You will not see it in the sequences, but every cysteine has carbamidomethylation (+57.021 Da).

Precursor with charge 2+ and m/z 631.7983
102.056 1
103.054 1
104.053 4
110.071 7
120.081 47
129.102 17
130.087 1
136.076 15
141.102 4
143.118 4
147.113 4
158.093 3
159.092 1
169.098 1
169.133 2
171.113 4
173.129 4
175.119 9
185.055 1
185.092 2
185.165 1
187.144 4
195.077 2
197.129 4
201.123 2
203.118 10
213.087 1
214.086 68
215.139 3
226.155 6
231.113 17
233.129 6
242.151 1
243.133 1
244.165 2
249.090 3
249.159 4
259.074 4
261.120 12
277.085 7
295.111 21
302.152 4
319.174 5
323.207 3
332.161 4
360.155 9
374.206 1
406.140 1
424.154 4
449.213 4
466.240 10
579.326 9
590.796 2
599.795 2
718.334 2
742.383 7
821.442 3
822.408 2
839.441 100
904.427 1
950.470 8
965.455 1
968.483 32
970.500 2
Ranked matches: {"FM(+15.99)EPYIFGSR": "99%"}
Molecular formula: C59H83N13O16S
Monoisotopic mass: 1261.5801 Da
Intensity explained: 62%
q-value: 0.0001
Measured neutral mass: 1261.582 Da
Fragment assignments: y7 839.441; Imm-F 120.081; y8 968.483; b2 295.111; b2-CH4SO 231.113; Imm-Y 136.076; y4 466.240; b3-CH4SO 360.155; y1 175.119; y5 579.326; y8-H2O 950.470; internal M(+15.99)E 277.085; y6 742.383; y3 319.174; y4-NH3 449.213; b3 424.154; Imm-M 104.053; internal M(+15.99)E-H2O 259.074; y1-NH3 158.093; internal M(+15.99)E-CO 249.090; y7-NH3 822.408; parent-CH4SO++ 599.795; internal PYI 374.206; Imm-E 102.056; b3-H2O 406.140

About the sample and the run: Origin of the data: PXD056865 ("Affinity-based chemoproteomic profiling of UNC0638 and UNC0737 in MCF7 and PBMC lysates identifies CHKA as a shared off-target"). The analysed material came from Homo sapiens. Affinity-based chemoproteomics was used to find protein targets of the G9a/GLP inhibitor UNC0638 and its inactive control UNC0737. A biotinylated UNC0638 analogue on streptavidin beads enriched binders from MCF7 or PBMC lysates pre-incubated with DMSO, UNC0638 or UNC0737 as competitors. The sample: strain: MCF7; material: whole cell lysate; extract: affinity pull-down on immobilised UNC0965 (biotinylated UNC0638). For digestion, trypsin was used. The mass spectrometer used for acquisition was Q Exactive. The software merged each recognised isotope cluster into one peak at charge 1.